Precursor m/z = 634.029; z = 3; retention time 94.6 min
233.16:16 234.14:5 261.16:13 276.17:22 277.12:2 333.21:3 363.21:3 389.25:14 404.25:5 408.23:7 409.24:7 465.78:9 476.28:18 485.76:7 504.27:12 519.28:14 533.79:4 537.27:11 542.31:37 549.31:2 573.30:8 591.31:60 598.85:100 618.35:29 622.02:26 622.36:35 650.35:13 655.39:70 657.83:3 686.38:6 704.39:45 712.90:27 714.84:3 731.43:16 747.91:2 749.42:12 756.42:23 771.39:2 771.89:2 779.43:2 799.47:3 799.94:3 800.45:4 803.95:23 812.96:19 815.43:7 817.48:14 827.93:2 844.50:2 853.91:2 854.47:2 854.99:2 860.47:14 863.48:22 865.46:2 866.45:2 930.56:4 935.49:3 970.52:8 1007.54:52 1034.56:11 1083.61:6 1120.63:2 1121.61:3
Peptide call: LAESQKDVVILLDSITR
Match probability: 99%
Mods: none | Formula: C83H146N22O28 | Share of listed intensity explained: 62% | Backbone bonds with an ion: 8 of 16 | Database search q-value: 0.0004 | Measured neutral mass: 1899.065 Da | Order not fixed by the main ion series: L1-V9
Fragment assignments:
276.17,y(2)
389.25,y(3)
409.24,y(7)²⁺
465.78,y(8)²⁺
476.28,y(4)
485.76,b(9)²⁺
533.79,b(10)-NH3²⁺
542.31,b(10)²⁺
573.30,y(5)-H2O
591.31,y(5)
598.85,b(11)²⁺
655.39,b(12)²⁺
686.38,y(6)-H2O
704.39,y(6)
712.90,b(13)²⁺
756.42,b(14)²⁺
799.47,y(7)-H2O
800.45,y(7)-NH3
803.95,b(15)-H2O²⁺
812.96,b(15)²⁺
817.48,y(7)
854.47,b(16)-H2O²⁺
863.48,b(16)²⁺
930.56,y(8)
970.52,b(9)
1083.61,b(10)

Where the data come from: Sample details: organism: acid mine drainage microbial community; material: biofilm; time: time point 0; setting: laboratory bioreactor, 40 °C, aerobic. Proteins were proteolysed with trypsin. The instrument was LTQ Orbitrap Velos, and the fragmentation method was CID.